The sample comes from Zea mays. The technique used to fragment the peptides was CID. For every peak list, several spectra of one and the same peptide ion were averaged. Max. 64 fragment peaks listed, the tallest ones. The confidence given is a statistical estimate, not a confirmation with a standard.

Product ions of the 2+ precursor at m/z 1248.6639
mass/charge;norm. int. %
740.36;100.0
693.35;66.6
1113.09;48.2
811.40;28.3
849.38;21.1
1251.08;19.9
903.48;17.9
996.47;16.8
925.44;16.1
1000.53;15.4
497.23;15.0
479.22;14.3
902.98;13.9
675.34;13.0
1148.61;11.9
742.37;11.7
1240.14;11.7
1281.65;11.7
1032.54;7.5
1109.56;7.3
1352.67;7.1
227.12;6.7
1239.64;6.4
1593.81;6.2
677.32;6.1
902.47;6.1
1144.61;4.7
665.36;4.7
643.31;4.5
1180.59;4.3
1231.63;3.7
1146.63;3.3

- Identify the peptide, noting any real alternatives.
  EAAPQPVPIGALATALANAPPDQQR, 99%

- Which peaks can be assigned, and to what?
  {"y5+": 643.31, "y6+": 740.36, "y7+": 811.40, "y8+": 925.44, "y9+": 996.47, "y10+": 1109.56, "y11+": 1180.59, "y12+": 1281.65, "y13+": 1352.67, "y16+": 1593.81, "y18++": 902.47, "y20++": 1000.53, "y22++": 1113.09, "y23++": 1148.61, "b5+": 497.23, "b7+": 693.35, "b9+": 903.48, "b12+": 1144.61, "b5-H2O+": 479.22, "b7-H2O+": 675.34, "a7+": 665.36, "precursor-H2O++": 1239.64, "precursor-NH3++": 1240.14}

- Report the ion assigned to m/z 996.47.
  The peak at m/z 996.47 is y9+: the last 9 residues (ANAPPDQQR), charge 1+.